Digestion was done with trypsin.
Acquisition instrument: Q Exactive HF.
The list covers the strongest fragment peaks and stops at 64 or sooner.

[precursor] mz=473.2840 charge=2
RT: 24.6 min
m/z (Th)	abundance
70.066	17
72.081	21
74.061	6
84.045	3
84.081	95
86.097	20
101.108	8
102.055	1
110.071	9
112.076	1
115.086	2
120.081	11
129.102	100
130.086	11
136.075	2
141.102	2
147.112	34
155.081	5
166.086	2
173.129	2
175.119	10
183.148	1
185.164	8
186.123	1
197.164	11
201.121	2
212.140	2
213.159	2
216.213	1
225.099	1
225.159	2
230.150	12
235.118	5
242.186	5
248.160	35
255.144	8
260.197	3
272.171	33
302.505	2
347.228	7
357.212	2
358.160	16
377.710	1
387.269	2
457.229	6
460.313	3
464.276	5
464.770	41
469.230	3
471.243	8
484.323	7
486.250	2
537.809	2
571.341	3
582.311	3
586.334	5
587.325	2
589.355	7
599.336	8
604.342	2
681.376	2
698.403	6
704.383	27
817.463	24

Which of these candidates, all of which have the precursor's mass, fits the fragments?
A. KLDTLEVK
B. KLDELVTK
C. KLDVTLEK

B, that is, KLDELVTK. The number of matched b and y ions is 7 for A, 12 for B and 6 for C.

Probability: 0.99
Peak labels:
147.112  y1
248.160  y2
347.228  y3
460.313  y4
589.355  y5
704.383  y6
817.463  y7
242.186  b2
357.212  b3
486.250  b4
599.336  b5
698.403  b6
129.102  y1-H2O
130.086  y1-NH3
230.150  y2-H2O
571.341  y5-H2O
225.159  b2-NH3
469.230  b4-NH3
235.118  b4-NH3²⁺
582.311  b5-NH3
681.376  b6-NH3
101.108  a1
464.276  precursor-H2O²⁺
464.770  precursor-NH3²⁺
173.129  internal VT-CO
185.164  internal LV-CO
201.121  internal VT
213.159  internal LV
358.160  internal LDE
457.229  internal DELV
471.243  internal LDEL
72.081  immonium V
74.061  immonium T
84.045  immonium E-H2O
84.081  immonium K-NH3
86.097  immonium L/I
102.055  immonium E